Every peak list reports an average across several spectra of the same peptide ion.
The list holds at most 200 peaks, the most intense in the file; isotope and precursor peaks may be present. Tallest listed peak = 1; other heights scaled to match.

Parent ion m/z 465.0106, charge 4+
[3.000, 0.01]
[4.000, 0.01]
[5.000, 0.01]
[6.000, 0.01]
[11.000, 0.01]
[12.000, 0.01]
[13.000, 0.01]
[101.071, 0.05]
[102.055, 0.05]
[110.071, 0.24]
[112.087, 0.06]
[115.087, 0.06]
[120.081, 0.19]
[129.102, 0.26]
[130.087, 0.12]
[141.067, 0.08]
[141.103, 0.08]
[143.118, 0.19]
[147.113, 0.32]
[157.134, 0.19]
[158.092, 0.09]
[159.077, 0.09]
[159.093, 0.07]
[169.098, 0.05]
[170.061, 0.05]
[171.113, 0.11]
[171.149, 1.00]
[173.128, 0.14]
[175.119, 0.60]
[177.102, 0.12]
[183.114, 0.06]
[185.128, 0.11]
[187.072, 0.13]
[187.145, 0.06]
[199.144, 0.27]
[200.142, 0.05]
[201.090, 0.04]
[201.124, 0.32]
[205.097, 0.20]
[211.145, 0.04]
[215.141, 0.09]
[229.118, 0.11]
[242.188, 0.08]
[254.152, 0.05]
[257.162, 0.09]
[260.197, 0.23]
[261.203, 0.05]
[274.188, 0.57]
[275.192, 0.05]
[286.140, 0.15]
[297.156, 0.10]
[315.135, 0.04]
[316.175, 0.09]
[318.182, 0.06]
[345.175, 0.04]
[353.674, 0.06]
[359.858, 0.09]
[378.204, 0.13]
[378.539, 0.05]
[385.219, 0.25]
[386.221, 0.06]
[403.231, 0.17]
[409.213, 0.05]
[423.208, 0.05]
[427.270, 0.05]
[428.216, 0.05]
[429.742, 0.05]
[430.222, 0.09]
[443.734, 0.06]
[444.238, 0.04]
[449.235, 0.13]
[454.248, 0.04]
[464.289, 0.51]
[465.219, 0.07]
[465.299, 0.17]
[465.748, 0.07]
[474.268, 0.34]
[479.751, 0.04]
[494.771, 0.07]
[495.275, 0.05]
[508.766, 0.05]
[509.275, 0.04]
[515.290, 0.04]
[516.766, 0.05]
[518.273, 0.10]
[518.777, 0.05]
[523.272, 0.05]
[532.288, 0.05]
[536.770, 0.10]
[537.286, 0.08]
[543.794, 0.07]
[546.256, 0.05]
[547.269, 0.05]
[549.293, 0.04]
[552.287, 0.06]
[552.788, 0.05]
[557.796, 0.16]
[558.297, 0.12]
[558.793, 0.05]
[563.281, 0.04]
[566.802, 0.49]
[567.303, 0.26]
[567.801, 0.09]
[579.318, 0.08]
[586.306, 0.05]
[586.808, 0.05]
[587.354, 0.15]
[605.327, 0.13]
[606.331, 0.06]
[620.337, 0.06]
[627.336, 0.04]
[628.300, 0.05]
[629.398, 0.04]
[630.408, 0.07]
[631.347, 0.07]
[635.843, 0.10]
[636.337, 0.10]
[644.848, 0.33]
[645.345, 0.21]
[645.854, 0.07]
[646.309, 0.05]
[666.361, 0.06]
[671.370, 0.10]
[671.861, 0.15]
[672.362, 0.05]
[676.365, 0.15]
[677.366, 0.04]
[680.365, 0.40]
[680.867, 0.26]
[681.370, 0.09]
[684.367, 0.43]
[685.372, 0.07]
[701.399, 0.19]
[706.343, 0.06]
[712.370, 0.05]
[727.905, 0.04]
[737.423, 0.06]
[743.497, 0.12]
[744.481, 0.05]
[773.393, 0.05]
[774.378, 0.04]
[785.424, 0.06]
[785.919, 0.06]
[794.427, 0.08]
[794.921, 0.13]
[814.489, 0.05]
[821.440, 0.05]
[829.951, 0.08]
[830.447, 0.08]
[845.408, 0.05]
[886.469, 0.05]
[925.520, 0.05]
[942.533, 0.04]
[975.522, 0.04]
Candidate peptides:
#1 VVADIAGVPAQINIAEVR and a sodium ion in place of a proton (+21.982 Da), position not fixed by the fragments: secure
Protein's organism: Escherichia coli
Fragment annotation: 101.071 is Imm-Q; 112.087 is Imm-R-NH3; 141.103 is int. PA-CO; 143.118 is int. VA-CO; 157.134 is int. IA-CO; 158.092 is y1-NH3+; 159.077 is int. AD-CO; 169.098 is int. PA; 171.113 is int. VA; 171.149 is a2+; 175.119 is y1+; 185.128 is int. IA; 187.072 is int. AD; 199.144 is b2+; 201.124 is int. DI-CO; 229.118 is int. DI; 242.188 is a3+; 254.152 is int. GVP; 257.162 is y2-NH3+; 274.188 is y2+; 275.192 is y2+ isotope; 286.140 is int. VAD; 297.156 is int. PAQ; 353.674 is y6-NH3++; 385.219 is b4+; 386.221 is b4+ isotope; 474.268 is y8-NH3++; 509.275 is y9-H2O++; 518.273 is y9++; 518.777 is y9++ isotope; 557.796 is y10-H2O++; 558.297 is y10-H2O++ isotope; 558.793 is y10-H2O++ 2nd isotope; 566.802 is y10++; 567.303 is y10++ isotope; 567.801 is y10++ 2nd isotope; 635.843 is y12-H2O++; 636.337 is y12-NH3++; 644.848 is y12++; 645.345 is y12++ isotope; 645.854 is y12++ 2nd isotope; 671.370 is y13-H2O++; 671.861 is y13-NH3++; 672.362 is y13-NH3++ isotope; 680.365 is y13++; 680.867 is y13++ isotope; 681.370 is y13++ 2nd isotope; 706.343 is y6-NH3+; 727.905 is y14-H2O++; 785.424 is y15-H2O++; 785.919 is y15-NH3++; 794.427 is y15++; 794.921 is y15++ isotope; 821.440 is y16-NH3++; 829.951 is y16++; 830.447 is y16++ isotope

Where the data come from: The sample was sourced from Escherichia coli. Fragmentation type: HCD.